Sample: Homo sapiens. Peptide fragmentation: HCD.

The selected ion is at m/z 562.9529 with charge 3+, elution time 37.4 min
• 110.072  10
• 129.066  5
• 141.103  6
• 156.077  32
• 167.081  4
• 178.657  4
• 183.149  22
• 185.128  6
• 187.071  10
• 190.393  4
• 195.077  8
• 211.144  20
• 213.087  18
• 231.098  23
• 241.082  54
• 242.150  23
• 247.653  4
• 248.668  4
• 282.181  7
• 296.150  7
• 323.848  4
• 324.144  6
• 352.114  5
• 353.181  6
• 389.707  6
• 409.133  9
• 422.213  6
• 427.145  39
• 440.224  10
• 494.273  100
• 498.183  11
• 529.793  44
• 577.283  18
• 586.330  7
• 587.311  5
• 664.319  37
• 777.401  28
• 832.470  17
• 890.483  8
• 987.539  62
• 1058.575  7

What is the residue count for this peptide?
Length: 16 residues.

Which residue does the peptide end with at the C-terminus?
Histidine, written H.

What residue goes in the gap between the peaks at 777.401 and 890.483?
With a residue mass of 113.084, leucine or isoleucine (L/I) matches the gap of 113.082.

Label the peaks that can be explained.
ion	m/z
imm. H	110.07
internal-GA	129.07
y1	156.08
internal-PL-CO	183.15
internal-AL	185.13
internal-EG	187.07
internal-PL	211.14
a2	231.10
b2-H2O	241.08
internal-GAL	242.15
internal-LAP	282.18
y6-NH3^2	324.14
y4-H2O	422.21
b4-H2O	427.15
y4	440.22
y9^2	494.27
b5-H2O	498.18
y10^2	529.79
y5	577.28
y11^2	586.33
y6	664.32
y7	777.40
y8	890.48
y9	987.54
y10	1058.58

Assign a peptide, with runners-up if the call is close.
EEEGALAPLLSHGQVH
Confidence: 0.99

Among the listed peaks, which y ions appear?
y1, y4, y5, y6, y7, y8, y9, y10 and y11.